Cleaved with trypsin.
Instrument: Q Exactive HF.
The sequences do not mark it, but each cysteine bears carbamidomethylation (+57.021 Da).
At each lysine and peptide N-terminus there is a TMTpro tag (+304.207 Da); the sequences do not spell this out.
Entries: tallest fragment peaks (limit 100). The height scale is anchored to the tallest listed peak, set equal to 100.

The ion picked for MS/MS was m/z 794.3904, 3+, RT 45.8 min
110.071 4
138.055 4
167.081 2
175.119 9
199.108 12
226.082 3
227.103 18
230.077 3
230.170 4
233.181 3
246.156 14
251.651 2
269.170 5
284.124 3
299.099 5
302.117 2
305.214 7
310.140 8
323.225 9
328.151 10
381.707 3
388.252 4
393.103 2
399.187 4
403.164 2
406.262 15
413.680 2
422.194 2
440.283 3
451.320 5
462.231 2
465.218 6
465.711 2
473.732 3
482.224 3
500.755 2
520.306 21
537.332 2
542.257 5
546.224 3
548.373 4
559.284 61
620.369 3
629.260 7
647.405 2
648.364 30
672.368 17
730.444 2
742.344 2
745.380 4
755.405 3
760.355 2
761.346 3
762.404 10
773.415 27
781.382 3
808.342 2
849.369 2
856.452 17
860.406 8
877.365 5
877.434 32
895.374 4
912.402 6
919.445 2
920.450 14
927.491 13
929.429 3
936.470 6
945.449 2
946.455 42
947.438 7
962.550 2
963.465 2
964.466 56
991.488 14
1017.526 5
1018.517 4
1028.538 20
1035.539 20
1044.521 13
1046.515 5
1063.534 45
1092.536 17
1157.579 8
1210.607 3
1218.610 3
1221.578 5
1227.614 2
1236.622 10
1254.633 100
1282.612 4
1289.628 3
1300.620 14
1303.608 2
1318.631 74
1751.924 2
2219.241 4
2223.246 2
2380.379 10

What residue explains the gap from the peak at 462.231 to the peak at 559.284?
The gap amounts to 97.053; the matching residue is proline (P) at residue mass 97.053.

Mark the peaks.
175.119: y1+ +R
246.156: y2+ +A
462.231: y4+ +SE
559.284: y5+ +P
672.368: y6+ +L
773.415: y7+ +T
920.450: y8+ +M(ox)
991.488: y9+ +A
1092.536: y10+ +T
1221.578: y11+ +E
1318.631: y12+ +P
406.262: b1+ +T
520.306: b2+ +N
648.364: b3+ +Q
762.404: b4+ +N
877.434: b5+ +D
964.466: b6+ +S
1063.534: b7+ +V
1289.628: b9+ +PE
542.257: y5-NH3+
755.405: y7-H2O+
856.452: y8-CH4SO+
927.491: y9-CH4SO+
1028.538: y10-CH4SO+
1157.579: y11-CH4SO+
1254.633: y12-CH4SO+
1300.620: y12-H2O+
745.380: b4-NH3+
860.406: b5-NH3+
946.455: b6-H2O+
947.438: b6-NH3+
1046.515: b7-NH3+
620.369: a3+
936.470: a6+
1035.539: a7+
199.108: internal PE-CO
227.103: internal PE
230.077: internal ND
310.140: internal PET-H2O
328.151: internal PET
399.187: internal DSVP
546.224: internal PETAM(ox)
305.214: cleaved tag

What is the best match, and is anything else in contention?
1. TNQNDSVPETAM(ox)TLPSEAR | high, 99%